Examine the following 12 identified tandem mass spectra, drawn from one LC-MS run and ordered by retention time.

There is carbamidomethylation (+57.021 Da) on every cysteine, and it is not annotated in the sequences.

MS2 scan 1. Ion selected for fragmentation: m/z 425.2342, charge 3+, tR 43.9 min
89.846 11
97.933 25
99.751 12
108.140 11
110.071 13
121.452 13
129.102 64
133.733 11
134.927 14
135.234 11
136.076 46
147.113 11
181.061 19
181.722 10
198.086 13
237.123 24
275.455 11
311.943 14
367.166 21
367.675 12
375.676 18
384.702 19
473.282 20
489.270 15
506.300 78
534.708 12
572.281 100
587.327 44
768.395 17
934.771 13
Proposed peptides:
1. KITYPVSNHSK 90%
Calculated mass: 1272.6826 Da; Backbone bonds with an ion: 3 of 10
Peak annotations: y5 (572.28), b4 (506.30), y1-H2O (129.10), immonium Y (136.08), y7²⁺ (384.70), y7 (768.40), b4-NH3 (489.27), immonium H (110.07), y1 (147.11)

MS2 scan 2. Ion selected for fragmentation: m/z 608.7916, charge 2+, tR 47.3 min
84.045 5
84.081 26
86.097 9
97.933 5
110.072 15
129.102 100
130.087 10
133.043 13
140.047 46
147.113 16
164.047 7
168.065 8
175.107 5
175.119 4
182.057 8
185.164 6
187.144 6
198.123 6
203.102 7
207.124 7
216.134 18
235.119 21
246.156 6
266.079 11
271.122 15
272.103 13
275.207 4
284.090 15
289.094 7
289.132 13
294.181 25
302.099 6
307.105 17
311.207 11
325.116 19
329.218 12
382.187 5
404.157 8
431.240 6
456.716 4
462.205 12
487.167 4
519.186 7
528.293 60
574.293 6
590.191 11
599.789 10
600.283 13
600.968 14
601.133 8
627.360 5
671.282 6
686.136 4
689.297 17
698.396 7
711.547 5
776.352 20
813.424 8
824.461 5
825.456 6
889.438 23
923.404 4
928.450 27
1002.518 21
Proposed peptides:
1. CKDDAVPHFK 99%
Calculated mass: 1215.5706 Da; Backbone bonds with an ion: 8 of 9
Peak annotations: y1-H2O (129.10), y4 (528.29), y8 (928.45), immonium K-NH3 (84.08), y2 (294.18), b6 (689.30), y1 (147.11), b2-H2O (271.12), immonium H (110.07), a1 (133.04), p-NH3²⁺ (600.28), b2 (289.13), b2-NH3 (272.10), b8²⁺ (462.21), y1-NH3 (130.09), p-H2O²⁺ (599.79), b3 (404.16), y7 (813.42), y6 (698.40), b4 (519.19), int. DDA (302.10), y3 (431.24), b6-H2O (671.28), int. PHF (382.19), y5 (627.36), b8 (923.40)

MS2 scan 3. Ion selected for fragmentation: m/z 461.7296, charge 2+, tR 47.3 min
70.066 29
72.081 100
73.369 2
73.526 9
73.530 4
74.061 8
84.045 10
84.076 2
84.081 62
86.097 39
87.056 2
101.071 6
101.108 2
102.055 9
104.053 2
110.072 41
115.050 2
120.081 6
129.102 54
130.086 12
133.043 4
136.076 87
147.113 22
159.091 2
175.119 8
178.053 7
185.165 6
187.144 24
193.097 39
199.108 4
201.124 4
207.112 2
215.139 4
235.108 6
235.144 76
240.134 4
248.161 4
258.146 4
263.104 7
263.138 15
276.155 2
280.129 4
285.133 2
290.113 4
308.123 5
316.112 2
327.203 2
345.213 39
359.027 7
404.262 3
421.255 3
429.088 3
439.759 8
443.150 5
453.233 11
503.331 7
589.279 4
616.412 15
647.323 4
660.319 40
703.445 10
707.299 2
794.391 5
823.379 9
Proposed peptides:
1. VYAEDPTK 99%
Calculated mass: 921.4444 Da; Backbone bonds with an ion: 6 of 7
Peak annotations: immonium V (72.08), immonium Y (136.08), a2 (235.14), immonium K-NH3 (84.08), y1-H2O (129.10), y6 (660.32), y3 (345.21), immonium P (70.07), y1 (147.11), b2 (263.14), y1-NH3 (130.09), immonium E-H2O (84.05), y7 (823.38), immonium E (102.06), immonium T (74.06), int. YA (235.11), y5 (589.28), y2 (248.16), int. PT (199.11), int. YA-CO (207.11), y3-H2O (327.20), immonium K (101.11), int. AED (316.11)

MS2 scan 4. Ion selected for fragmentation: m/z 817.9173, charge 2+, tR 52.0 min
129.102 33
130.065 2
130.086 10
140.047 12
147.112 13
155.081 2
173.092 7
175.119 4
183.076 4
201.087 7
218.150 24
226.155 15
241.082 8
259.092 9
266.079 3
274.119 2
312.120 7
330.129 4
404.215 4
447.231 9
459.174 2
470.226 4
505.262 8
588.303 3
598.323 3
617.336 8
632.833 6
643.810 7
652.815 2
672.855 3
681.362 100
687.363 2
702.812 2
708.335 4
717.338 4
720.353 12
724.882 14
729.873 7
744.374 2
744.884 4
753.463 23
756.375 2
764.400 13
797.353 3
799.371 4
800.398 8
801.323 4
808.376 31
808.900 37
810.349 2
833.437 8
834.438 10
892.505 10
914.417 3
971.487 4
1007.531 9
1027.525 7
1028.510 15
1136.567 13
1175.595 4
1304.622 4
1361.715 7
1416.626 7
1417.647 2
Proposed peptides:
1. WSPKEDKFAVGSGAR 99%
Calculated mass: 1633.8213 Da; Backbone bonds with an ion: 10 of 14
Peak annotations: y13²⁺ (681.36), y14²⁺ (724.88), y8 (764.40), y11 (1136.57), y9 (892.51), y5 (447.23), y10 (1007.53), y7 (617.34), y13 (1361.72), y12²⁺ (632.83), y1 (175.12), int. PKED (470.23), y13-NH3²⁺ (672.86), int. PKEDK (598.32), b2 (274.12)
Looks chimeric with: EAEEFGHLSQTGEAK/2 at m/z 816.88, with y1 (147.11), b2 (201.09), y2 (218.15), b3 (330.13), y4 (404.22), b4 (459.17), y5 (505.26), y7 (720.35), y8 (833.44)

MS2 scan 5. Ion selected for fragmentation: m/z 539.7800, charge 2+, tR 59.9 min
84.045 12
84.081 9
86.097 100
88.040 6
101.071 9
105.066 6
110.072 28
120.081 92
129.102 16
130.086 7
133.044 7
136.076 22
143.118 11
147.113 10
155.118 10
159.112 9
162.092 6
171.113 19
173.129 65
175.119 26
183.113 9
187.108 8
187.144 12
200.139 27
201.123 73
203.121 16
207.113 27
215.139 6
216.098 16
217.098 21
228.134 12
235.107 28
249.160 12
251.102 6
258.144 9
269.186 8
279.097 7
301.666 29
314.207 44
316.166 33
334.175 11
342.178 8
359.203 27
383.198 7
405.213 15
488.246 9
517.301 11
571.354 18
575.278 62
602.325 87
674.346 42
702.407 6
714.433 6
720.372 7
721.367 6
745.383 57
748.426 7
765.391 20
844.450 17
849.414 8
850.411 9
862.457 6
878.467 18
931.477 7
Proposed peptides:
1. FSVAVSEPSR 99%
Calculated mass: 1077.5455 Da; Backbone bonds with an ion: 8 of 9
Peak annotations: immonium F (120.08), y5 (575.28), y7 (745.38), y6 (674.35), b3-H2O (316.17), b2 (235.11), y3 (359.20), a2 (207.11), y1 (175.12), b2-H2O (217.10), y8 (844.45), b4 (405.21), immonium E-H2O (84.05), b3 (334.18), int. SVA (258.14), y4 (488.25), y3-NH3 (342.18), y9 (931.48)

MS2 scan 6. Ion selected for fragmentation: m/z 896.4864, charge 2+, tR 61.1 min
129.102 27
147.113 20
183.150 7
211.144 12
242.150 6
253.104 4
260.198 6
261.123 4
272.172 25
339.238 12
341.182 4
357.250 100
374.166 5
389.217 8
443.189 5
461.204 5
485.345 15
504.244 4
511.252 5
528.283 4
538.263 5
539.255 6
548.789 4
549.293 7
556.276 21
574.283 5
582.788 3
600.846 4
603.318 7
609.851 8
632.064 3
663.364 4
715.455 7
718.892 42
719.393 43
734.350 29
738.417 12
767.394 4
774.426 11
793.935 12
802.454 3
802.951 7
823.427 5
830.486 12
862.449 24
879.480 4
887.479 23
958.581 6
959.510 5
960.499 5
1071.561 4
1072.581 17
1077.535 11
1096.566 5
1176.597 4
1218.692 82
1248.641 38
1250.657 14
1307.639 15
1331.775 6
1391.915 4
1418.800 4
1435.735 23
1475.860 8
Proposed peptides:
1. TSQGSLPYKDVMKPLK 99%
Calculated mass: 1790.9601 Da; Backbone bonds with an ion: 13 of 15
Peak annotations: y3 (357.25), y10 (1218.69), y1-H2O (129.10), b13 (1435.74), p-H2O²⁺ (887.48), b6-H2O (556.28), y1 (147.11), y4 (485.35), b12 (1307.64), int. LP (211.14), y13²⁺ (738.42), y14-NH3²⁺ (793.94), y3-H2O (339.24), y7 (830.49), b10 (1077.54), int. PYK (389.22), y10²⁺ (609.85), y6 (715.46), int. LP-CO (183.15), int. PYKDV (603.32), b10²⁺ (539.26), y8 (958.58), y2 (260.20), y11 (1331.78), b5-H2O (443.19), b4 (374.17), b5 (461.20), b6 (574.28), b15²⁺ (823.43), b11 (1176.60), y10-H2O²⁺ (600.85), int. PYKD (504.24), y12 (1418.80), int. PY (261.12), y14²⁺ (802.45)

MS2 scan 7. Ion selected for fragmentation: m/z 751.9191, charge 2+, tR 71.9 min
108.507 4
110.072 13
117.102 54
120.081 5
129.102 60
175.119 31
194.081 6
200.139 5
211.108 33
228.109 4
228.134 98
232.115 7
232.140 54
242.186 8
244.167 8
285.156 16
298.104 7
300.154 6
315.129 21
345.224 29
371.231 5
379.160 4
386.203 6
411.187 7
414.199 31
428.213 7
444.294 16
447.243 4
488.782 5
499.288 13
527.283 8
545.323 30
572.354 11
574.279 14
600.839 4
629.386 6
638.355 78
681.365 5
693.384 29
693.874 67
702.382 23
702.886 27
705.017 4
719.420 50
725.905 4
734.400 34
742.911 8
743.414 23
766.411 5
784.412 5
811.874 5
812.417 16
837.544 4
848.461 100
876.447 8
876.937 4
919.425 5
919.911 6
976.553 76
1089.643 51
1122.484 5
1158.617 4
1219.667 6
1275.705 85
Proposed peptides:
1. VQGELKEFQVIGR 99%
Calculated mass: 1501.8253 Da; Backbone bonds with an ion: 12 of 12
Peak annotations: y7 (848.46), b2 (228.13), y11 (1275.71), y11²⁺ (638.36), y8 (976.55), y12-NH3²⁺ (693.87), y2 (232.14), y9 (1089.64), y6 (719.42), b2-NH3 (211.11), y1 (175.12), b4 (414.20), y9²⁺ (545.32), y12-H2O²⁺ (693.38), y3 (345.22), y12²⁺ M+1 (702.89), p-NH3²⁺ (743.41), y12²⁺ (702.38), int. QGE (315.13), y4 (444.29), b3 (285.16), a5 (499.29), y5 (572.35), int. LK (242.19), p-H2O²⁺ (742.91), b5 (527.28), int. QGEL (428.21), a4 (386.20), int. GEL (300.15), int. ELK (371.23), b7-H2O (766.41), a2 (200.14), immonium F (120.08), y8²⁺ (488.78), b7 (784.41), b10 (1158.62), y10-H2O²⁺ (600.84)

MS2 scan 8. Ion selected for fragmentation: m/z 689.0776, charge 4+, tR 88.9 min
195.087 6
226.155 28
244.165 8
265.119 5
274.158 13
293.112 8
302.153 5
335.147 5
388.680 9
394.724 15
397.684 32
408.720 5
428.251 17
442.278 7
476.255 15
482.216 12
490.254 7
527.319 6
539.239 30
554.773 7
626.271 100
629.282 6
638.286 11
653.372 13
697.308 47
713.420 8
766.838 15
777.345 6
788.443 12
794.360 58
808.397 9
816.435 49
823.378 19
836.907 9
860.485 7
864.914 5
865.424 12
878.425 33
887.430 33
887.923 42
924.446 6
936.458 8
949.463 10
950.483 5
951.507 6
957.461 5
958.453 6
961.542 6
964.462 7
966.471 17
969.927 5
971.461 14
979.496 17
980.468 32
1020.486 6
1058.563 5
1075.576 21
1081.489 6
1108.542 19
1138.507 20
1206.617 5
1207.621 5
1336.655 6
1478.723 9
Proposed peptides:
1. ATLRGPGYYELDAAHGTWPASGFCR 99%
Calculated mass: 2752.2816 Da; Backbone bonds with an ion: 17 of 24
Peak annotations: y5 (626.27), y7 (794.36), b8 (816.44), y6 (697.31), b17²⁺ (887.43), b17-H2O²⁺ (878.43), b18²⁺ (980.47), y7²⁺ (397.68), y4 (539.24), y10 (1138.51), b10 (1108.54), y15²⁺ (823.38), b9 (979.50), y14²⁺ (766.84), b18-H2O²⁺ (971.46), b7 (653.37), y3 (482.22), a8 (788.44), y11²⁺ (638.29), b15²⁺ (808.40), y7-H2O²⁺ (388.68), b16²⁺ (836.91), b14 (1478.72), int. YE (293.11), b10²⁺ (554.77), b9²⁺ (490.25), b4 (442.28), y9 (1081.49), b12 (1336.66), a9 (951.51), b19-NH3²⁺ (1020.49), y11-H2O²⁺ (629.28), int. HG (195.09), int. YE-CO (265.12), b8²⁺ (408.72), y2 (335.15)

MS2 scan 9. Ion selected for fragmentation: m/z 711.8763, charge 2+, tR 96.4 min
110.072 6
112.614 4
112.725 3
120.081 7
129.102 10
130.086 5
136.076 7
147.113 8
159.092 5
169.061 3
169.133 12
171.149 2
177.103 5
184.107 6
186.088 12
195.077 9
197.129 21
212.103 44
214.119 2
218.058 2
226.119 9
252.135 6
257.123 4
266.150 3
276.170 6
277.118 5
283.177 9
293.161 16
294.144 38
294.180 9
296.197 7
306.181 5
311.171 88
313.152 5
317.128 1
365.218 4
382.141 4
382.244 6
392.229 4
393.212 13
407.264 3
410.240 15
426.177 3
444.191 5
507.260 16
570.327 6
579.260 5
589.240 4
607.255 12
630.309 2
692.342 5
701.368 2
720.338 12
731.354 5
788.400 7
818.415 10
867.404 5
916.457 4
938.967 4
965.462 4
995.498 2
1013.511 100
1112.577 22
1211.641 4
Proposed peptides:
1. NPVVPQSMYIFK 99%
Calculated mass: 1421.7377 Da; Backbone bonds with an ion: 10 of 11
Peak annotations: y8 (1013.51), b3 (311.17), b2 (212.10), b3-NH3 (294.14), y9 (1112.58), int. PV (197.13), y8²⁺ (507.26), b3-H2O (293.16), b4 (410.24), b4-NH3 (393.21), int. PQSMYI (720.34), int. PV-CO (169.13), int. PQSMY (607.26), y1-H2O (129.10), a3 (283.18), int. PQ (226.12), y2 (294.18), b2-NH3 (195.08), y1 (147.11), immonium Y (136.08), immonium F (120.08), y6 (788.40), int. PVV (296.20), y2-H2O (276.17), a2 (184.11), y4 (570.33), a4 (382.24), int. PQS (313.15), y1-NH3 (130.09), int. PQSM (444.19), b4-H2O (392.23), int. SMY (382.14), y7 (916.46), y10 (1211.64), y3 (407.26), y8-H2O (995.50), y5 (701.37)

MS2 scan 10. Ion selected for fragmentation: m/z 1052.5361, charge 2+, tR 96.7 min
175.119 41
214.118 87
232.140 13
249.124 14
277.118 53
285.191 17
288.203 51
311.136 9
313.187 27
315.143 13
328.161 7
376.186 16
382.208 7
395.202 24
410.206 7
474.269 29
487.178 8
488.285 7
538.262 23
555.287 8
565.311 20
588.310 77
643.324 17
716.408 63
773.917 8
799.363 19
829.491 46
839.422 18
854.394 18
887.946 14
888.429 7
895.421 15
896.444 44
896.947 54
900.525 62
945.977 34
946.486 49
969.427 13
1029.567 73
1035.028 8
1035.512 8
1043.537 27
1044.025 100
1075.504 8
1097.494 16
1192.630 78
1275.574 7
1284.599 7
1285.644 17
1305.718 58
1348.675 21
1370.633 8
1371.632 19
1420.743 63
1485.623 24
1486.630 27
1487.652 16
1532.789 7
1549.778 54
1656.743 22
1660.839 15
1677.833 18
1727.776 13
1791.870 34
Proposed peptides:
1. GGVVNQEDLYEALKNGEIR 99%
Calculated mass: 2103.0596 Da; Backbone bonds with an ion: 15 of 18
Peak annotations: p-NH3²⁺ (1044.03), b3 (214.12), y10 (1192.63), y5 (588.31), y9 (1029.57), y6 (716.41), y12 (1420.74), y8 (900.53), y11 (1305.72), y15²⁺ M+1 (896.95), y13 (1549.78), y2 (288.20), y16²⁺ M+1 (946.49), y7 (829.49), y15²⁺ (896.44), y1 (175.12), y15 (1791.87), y16²⁺ (945.98), y4 (474.27), p-H2O²⁺ (1043.54), b4 (313.19), b6-NH3 (538.26), b13-NH3 (1371.63), b8 (799.36), y14²⁺ (839.42), y14 (1677.83), a4 (285.19), b9-NH3 (895.42), b10 (1075.50), int. NQED (487.18), b6 (555.29), b5-NH3 (410.21), b12 (1275.57)

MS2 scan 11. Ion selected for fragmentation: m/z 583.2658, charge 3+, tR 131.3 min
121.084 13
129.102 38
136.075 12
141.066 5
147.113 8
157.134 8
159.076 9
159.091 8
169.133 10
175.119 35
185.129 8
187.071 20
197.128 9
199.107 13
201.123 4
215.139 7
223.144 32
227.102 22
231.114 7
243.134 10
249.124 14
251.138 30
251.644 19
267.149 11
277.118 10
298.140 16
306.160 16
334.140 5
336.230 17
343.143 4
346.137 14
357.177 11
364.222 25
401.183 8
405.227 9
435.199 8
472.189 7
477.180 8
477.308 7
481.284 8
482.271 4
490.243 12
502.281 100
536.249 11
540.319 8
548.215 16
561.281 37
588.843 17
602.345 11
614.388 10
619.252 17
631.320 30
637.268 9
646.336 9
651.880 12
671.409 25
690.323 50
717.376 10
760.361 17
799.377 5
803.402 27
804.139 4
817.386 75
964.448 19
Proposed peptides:
1. EFSMAAFFGEEPVMR 99%
Calculated mass: 1746.7746 Da; Backbone bonds with an ion: 10 of 14
Peak annotations: y4 (502.28), y7 (817.39), y1 (175.12), y5 (631.32), int. EP (227.10), int. GE (187.07), y4²⁺ (251.64), y8 (964.45), b6-H2O (619.25), y6 (760.36), y2 (306.16), b5-H2O (548.22), a2 (249.12), b3-H2O (346.14), int. EP-CO (199.11), b2 (277.12), int. PV-CO (169.13), y4-NH3²⁺ (243.13), b6 (637.27), y3 (405.23), int. PV (197.13), int. GE-CO (159.08), b4-H2O (477.18), int. VM (231.11), int. FGE (334.14), y7-H2O (799.38)

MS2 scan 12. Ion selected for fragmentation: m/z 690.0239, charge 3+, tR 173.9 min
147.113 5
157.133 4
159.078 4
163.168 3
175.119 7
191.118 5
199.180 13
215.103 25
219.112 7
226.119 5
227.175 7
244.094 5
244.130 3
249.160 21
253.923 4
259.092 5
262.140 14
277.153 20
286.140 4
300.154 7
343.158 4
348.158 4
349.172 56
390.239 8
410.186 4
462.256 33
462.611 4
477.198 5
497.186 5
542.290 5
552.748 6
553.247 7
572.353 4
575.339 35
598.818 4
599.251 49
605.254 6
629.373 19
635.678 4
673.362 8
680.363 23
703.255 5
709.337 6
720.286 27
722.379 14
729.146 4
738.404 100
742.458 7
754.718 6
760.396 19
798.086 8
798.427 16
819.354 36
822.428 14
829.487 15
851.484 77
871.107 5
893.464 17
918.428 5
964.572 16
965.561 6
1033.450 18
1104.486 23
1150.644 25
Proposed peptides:
1. FAEEQDVVDAILYLLSDK 99%
Calculated mass: 2067.0412 Da; Backbone bonds with an ion: 16 of 17
Peak annotations: y6 (738.40), y7 (851.48), y3 (349.17), b7 (819.35), y5 (575.34), y4 (462.26), b6 (720.29), y10 (1150.64), int. DV (215.10), b10 (1104.49), int. LY-CO (249.16), int. LY (277.15), b9 (1033.45), y8 (964.57), y2 (262.14), int. IL-CO (199.18), int. ILY (390.24), int. IL (227.18), int. DAI (300.15), b2 (219.11), b5 (605.25), a2 (191.12), y1 (147.11), b4 (477.20), b8 (918.43), int. EE (259.09), int. QD (244.09), b6-NH3 (703.26), int. VDA (286.14), b3 (348.16), y2-H2O (244.13)

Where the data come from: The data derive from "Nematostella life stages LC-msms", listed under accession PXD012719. The sample is from Nematostella vectensis. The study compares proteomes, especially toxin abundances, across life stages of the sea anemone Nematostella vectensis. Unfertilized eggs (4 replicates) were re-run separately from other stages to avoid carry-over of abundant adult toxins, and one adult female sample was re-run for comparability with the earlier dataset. The digest was prepared with trypsin. The measurements used Q Exactive as the mass spectrometer and HCD for fragmentation.